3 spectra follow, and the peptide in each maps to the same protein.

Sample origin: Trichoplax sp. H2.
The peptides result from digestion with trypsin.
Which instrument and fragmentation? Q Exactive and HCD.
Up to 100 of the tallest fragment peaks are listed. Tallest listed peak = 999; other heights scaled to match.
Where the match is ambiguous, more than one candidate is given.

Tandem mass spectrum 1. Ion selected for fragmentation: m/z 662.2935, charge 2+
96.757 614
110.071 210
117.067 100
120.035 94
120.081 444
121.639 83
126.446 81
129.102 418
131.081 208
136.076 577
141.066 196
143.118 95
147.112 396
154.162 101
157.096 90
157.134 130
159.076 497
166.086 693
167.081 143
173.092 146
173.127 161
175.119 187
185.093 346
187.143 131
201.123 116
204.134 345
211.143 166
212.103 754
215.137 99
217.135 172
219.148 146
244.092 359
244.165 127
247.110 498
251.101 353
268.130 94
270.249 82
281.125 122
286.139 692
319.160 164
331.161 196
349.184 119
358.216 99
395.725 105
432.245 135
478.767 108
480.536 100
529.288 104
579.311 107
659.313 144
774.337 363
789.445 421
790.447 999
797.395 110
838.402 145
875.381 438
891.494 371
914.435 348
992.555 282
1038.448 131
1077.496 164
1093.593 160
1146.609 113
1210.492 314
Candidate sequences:
#1 IGDYTDFYSSR (secure)
Peak assignments: 120.081 F immonium, 136.076 Y immonium, 143.118 a2, 175.119 y1, 268.130 b3-H2O, 286.139 b3, 349.184 y3, 659.313 y5, 774.337 y6, 875.381 y7, 1038.448 y8, 1210.492 y10

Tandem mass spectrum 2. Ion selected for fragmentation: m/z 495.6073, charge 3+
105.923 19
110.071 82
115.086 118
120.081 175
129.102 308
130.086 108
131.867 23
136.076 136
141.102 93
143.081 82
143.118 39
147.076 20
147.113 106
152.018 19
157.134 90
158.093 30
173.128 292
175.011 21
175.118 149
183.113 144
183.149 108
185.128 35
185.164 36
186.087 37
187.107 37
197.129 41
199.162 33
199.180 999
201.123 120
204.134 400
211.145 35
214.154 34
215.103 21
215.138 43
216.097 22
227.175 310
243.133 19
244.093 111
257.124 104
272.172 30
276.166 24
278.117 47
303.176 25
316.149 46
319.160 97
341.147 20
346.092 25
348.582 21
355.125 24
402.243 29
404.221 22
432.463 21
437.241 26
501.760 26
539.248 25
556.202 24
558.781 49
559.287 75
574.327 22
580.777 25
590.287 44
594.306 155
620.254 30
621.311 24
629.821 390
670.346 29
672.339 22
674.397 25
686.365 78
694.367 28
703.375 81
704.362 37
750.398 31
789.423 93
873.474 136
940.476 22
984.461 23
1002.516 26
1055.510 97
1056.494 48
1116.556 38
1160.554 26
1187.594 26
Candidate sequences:
#1 LLAANEGIIRDDGK (secure)
Peak assignments: 115.086 int. AA-CO, 129.102 y1-H2O, 130.086 y1-NH3, 143.081 int. AA, 147.113 y1, 157.134 int. LA-CO, 158.093 int. AN-CO, 185.128 int. LA, 186.087 int. AN, 187.107 y2-NH3, 199.180 a2, 204.134 y2, 216.097 int. NE-CO, 227.175 b2, 244.093 int. NE, 257.124 int. AAN, 319.160 y3, 437.241 y8++, 501.760 y9++, 558.781 y10++, 590.287 y5, 594.306 y11++, 621.311 y12-NH3++, 629.821 y12++, 686.365 y13++, 703.375 y6, 873.474 y8, 1002.516 y9, 1116.556 y10, 1187.594 y11

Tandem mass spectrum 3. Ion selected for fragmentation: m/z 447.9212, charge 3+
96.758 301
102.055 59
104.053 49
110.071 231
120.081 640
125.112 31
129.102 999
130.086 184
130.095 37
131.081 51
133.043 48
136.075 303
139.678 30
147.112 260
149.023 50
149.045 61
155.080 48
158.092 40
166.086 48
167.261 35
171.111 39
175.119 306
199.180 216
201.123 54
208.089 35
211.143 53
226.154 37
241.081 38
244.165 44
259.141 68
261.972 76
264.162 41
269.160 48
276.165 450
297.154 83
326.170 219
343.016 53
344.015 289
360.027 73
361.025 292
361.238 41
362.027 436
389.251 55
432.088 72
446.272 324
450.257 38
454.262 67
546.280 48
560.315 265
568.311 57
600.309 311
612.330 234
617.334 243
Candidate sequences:
#1 GTKPLDLGNGITR (secure)
Peak assignments: 131.081 a2, 158.092 y1-NH3, 175.119 y1, 259.141 y2-NH3, 269.160 b3-H2O, 276.165 y2, 326.170 int. PLD, 389.251 y3, 446.272 y4, 454.262 int. KPLD, 560.315 y5, 600.309 y6-NH3, 612.330 b6, 617.334 y6

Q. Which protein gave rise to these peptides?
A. Fumarylacetoacetase (TRIADDRAFT_49733, B3RHY9, Trichoplax adhaerens).

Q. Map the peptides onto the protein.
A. LLAANEGIIRDDGK (88-101), IGDYTDFYSSR (121-131), GTKPLDLGNGITR (366-378).

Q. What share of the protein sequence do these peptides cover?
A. In residues: 38 of 414, or 9%.